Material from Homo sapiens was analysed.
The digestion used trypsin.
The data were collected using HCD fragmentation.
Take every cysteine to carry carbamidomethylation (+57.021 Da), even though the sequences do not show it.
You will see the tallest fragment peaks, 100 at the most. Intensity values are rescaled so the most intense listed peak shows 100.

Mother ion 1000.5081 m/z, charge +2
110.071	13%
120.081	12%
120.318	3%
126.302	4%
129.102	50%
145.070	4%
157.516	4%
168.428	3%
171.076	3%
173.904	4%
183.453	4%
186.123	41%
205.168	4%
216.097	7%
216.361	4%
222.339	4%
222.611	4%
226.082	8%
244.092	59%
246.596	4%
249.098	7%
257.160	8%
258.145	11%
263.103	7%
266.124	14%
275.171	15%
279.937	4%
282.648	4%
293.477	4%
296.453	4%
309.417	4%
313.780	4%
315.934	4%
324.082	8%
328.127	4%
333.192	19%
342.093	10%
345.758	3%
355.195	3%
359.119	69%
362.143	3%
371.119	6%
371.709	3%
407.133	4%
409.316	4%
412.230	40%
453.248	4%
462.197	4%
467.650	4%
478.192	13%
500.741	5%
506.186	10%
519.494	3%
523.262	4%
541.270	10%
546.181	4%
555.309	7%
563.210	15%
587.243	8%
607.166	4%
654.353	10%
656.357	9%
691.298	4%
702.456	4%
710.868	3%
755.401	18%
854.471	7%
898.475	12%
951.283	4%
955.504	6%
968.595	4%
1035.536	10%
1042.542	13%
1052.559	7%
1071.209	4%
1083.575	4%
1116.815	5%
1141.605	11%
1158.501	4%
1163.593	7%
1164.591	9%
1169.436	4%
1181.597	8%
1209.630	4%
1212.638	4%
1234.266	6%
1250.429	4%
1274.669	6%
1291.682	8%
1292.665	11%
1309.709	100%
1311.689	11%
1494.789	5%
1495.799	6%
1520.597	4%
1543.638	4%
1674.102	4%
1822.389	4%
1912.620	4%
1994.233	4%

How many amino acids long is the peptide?
Peptide length = 18 residues.

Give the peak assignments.
275.171 is y(2) +QK, 412.230 is y(3) +H, 541.270 is y(4) +E, 654.353 is y(5) +L, 755.401 is y(6) +T, 854.471 is y(7) +V, 955.504 is y(8) +T, 1042.542 is y(9) +S, 1141.605 is y(10) +V, 1212.638 is y(11) +A, 1309.709 is y(12) +P, 244.092 is b(2) +NE, 359.119 is b(3) +D, 506.186 is b(4) +F, 563.210 is b(5) +G, 691.298 is b(6) +K, 129.102 is y(1)-H2O, 257.160 is y(2)-H2O, 258.145 is y(2)-NH3, 523.262 is y(4)-H2O, 1291.682 is y(12)-H2O, 1292.665 is y(12)-NH3, 226.082 is b(2)-H2O, 342.093 is b(3)-NH3, 546.181 is b(5)-NH3, 216.097 is a(2), 478.192 is a(4), 186.123 is int(GK), 263.103 is int(DF), 266.124 is int(HQ), 333.192 is int(FGK), 355.195 is int(PAVS), 555.309 is int(PAVSTV), 110.071 is immonium H, 120.081 is immonium F

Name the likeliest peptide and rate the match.
NEDFGKPAVSTVTLEHQK (very high, 99%)

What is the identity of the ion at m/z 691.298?
m/z: 691.298 | Ion: b(6) | Description: the first 6 residues (NEDFGK), charge 1+

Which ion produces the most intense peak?
m/z 1309.709 is assigned as y(12), that is, the last 12 residues (PAVSTVTLEHQK), charge 1+.

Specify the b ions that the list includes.
b2, b3, b4, b5 and b6.